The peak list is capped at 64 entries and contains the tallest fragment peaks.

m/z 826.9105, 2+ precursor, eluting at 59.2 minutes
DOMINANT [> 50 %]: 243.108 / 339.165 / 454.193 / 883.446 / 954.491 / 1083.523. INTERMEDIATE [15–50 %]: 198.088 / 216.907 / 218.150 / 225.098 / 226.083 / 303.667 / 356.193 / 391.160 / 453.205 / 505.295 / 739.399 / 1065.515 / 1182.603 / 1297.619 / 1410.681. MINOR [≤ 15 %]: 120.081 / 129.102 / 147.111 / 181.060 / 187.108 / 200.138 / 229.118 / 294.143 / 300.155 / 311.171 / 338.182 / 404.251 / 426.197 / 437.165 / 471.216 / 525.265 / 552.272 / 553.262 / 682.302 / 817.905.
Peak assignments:
m/z 120.081: immonium F
m/z 129.102: y_1-H2O
m/z 147.111: y_1
m/z 187.108: internal SV
m/z 200.138: y_2-H2O
m/z 218.150: y_2
m/z 225.098: b_2-H2O
m/z 226.083: b_2-NH3
m/z 229.118: internal LD
m/z 243.108: b_2
m/z 300.155: internal VEA
m/z 338.182: b_3-H2O
m/z 339.165: b_3-NH3
m/z 356.193: b_3
m/z 404.251: y_4
m/z 453.205: b_4-H2O
m/z 454.193: b_4-NH3
m/z 471.216: b_4
m/z 505.295: y_5
m/z 552.272: b_5-H2O
m/z 553.262: b_5-NH3
m/z 682.302: b_6-NH3
m/z 739.399: y_7
m/z 817.905: precursor-H2O^2+
m/z 883.446: y_9
m/z 954.491: y_10
m/z 1065.515: y_11-H2O
m/z 1083.523: y_11
m/z 1182.603: y_12
m/z 1297.619: y_13
Peptide: QNLDVEAGSSFTSVAK [99%]
Molecular formula: C70H113N19O27 | Calculated monoisotopic mass: 1651.8053 Da | Precursor error: +0.7 ppm | Bond coverage: 11 of 15 | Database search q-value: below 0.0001 | Species: Streptococcus mutans | Observed mass: 1651.806 Da | Order not fixed by the main ion series: Q1-N2, G8-S9, S10-F11, S13-V14

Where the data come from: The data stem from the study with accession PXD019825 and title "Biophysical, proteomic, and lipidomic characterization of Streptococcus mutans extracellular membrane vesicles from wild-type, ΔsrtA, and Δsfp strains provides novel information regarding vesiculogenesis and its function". Organism of origin: Streptococcus mutans serotype C. The sample: material: cytoplasmic membrane; medium: Terleckyj defined medium; genotype: wild type. The proteins underwent trypsin digestion. Instrument | Q Exactive HF.